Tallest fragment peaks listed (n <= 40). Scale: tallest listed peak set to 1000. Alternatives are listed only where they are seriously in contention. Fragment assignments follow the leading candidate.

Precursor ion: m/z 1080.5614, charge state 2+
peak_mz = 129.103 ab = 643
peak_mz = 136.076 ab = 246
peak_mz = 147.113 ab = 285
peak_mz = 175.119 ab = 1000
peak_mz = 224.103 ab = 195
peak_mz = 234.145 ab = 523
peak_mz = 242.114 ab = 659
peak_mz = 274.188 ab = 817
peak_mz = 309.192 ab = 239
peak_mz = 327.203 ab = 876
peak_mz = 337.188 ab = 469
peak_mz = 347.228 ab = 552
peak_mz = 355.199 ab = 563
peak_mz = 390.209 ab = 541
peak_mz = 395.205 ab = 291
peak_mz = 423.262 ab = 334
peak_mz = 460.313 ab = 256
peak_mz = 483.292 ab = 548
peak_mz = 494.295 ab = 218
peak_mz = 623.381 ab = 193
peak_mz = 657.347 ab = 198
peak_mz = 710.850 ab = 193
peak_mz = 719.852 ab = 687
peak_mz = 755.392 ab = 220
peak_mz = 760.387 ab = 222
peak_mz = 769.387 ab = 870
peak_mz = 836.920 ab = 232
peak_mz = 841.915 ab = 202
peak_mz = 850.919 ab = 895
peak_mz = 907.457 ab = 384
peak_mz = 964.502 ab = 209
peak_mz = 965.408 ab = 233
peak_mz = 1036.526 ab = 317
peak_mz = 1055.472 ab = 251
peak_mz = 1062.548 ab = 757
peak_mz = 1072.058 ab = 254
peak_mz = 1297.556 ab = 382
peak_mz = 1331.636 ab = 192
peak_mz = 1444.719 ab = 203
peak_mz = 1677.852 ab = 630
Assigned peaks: 147.113 y1; 234.145 y2; 347.228 y3; 460.313 y4; 623.381 y5; 1677.852 y14; 242.114 b3; 355.199 b4; 483.292 b5; 719.852 b13++; 769.387 b14++; 850.919 b15++; 907.457 b16++; 129.103 y1-H2O; 224.103 b3-H2O; 337.188 b4-H2O; 710.850 b13-H2O++; 760.387 b14-H2O++; 841.915 b15-H2O++; 327.203 a4; 1072.058 precursor-NH3++; 136.076 Y immonium
Leading candidate: PGSIKPHTQFESEVYILSK
Confidence: strong, 90%
Modified residues: none; Molecular formula: C99H154N24O30; Residues the ladder does not order: P1-S3, P6-E13

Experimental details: Protease: trypsin. Measurements were performed with Q Exactive as the instrument.